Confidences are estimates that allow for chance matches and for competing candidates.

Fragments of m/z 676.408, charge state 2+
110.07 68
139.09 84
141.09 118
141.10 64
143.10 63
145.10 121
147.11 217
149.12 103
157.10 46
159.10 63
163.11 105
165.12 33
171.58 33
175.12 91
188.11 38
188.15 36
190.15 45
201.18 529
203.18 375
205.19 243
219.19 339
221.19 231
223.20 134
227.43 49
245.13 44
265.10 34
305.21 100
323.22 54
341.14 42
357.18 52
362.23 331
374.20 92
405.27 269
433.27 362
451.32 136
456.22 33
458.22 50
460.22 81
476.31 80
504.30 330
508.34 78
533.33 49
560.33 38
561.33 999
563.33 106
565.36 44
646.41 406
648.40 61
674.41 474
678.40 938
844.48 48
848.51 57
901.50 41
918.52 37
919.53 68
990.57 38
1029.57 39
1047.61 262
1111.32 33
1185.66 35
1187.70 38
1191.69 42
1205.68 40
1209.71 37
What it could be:
1. [iTRAQ8plex]-GAAGIP[Oxidation]GGK[iTRAQ8plex] - probable, 90%
Mods: an iTRAQ 8-plex tag on the N-terminus, oxidation on P6 and an iTRAQ 8-plex tag on K9
Elemental formula: C45[13C]14H102N16[15N]2O17
Share of listed intensity explained: 51%
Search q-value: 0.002
Precursor neutral mass: 1350.801 Da
Annotated peaks:
451.32 y1
508.34 y2
565.36 y3
678.40 y4
848.51 y6
362.23 b1
433.27 b2
504.30 b3
561.33 b4
674.41 b5
844.48 b7
901.50 b8
405.27 a2
476.31 a3
533.33 a4
646.41 a5
305.21 cleaved tag

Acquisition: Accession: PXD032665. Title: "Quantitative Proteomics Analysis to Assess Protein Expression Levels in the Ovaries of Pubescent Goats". Source organism: Capra hircus. The sample: strain: Anhui white goat; material: ovary; itraq mix: prepubertal and pubertal ovaries. Digestion of the proteins employed trypsin. MS instrument: Q Exactive HF.